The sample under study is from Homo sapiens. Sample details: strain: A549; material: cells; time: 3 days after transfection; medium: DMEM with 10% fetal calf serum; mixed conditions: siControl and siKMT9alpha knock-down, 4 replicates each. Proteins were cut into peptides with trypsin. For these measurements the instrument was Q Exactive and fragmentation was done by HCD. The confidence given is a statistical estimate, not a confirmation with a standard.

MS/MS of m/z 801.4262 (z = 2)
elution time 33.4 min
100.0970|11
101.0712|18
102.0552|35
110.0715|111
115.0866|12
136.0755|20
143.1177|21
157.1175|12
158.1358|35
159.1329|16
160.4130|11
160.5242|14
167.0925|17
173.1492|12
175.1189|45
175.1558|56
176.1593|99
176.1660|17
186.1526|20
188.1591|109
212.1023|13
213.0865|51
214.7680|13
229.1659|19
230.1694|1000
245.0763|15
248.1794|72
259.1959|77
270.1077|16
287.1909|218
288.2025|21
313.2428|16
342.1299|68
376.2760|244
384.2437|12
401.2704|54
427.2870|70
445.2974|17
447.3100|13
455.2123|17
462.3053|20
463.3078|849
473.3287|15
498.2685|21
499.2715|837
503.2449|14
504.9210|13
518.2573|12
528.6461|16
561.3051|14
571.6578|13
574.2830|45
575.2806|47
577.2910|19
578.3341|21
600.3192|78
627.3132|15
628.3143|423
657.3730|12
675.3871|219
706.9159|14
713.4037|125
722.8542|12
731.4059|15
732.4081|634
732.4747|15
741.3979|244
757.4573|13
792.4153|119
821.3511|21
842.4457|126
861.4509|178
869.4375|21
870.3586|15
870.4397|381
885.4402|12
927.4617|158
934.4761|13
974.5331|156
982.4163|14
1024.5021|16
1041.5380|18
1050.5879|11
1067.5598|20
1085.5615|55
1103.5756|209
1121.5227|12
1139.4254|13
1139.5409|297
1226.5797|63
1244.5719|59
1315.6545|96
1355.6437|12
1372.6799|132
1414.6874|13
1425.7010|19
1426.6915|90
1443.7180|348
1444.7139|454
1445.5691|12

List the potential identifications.
#1 [+229.1629]-GPDELEGPDSK[+229.1629] [very high]

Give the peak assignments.
102.06 [immonium E]; 213.09 [internal PD]; 230.17 [cleaved tag]; 245.08 [internal DE]; 259.20 [a1]; 270.11 [internal GPD]; 287.19 [b1]; 342.13 [internal PDE]; 376.28 [y1]; 384.24 [b2]; 445.30 [y2-18]; 455.21 [internal PDEL]; 463.31 [y2]; 499.27 [b3]; 561.31 [y3-17]; 578.33 [y3]; 600.32 [a4]; 628.31 [b4]; 657.37 [y4-18]; 675.39 [y4]; 713.40 [a5]; 732.41 [y5]; 741.40 [b5]; 792.42 [prec-18^2]; 842.45 [a6]; 861.45 [y6]; 870.44 [b6]; 927.46 [b7]; 974.53 [y7]; 1085.56 [y8-18]; 1103.58 [y8]; 1121.52 [b9-18]; 1139.54 [b9]; 1226.58 [b10]; 1315.65 [y10]

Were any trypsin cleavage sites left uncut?
No, none.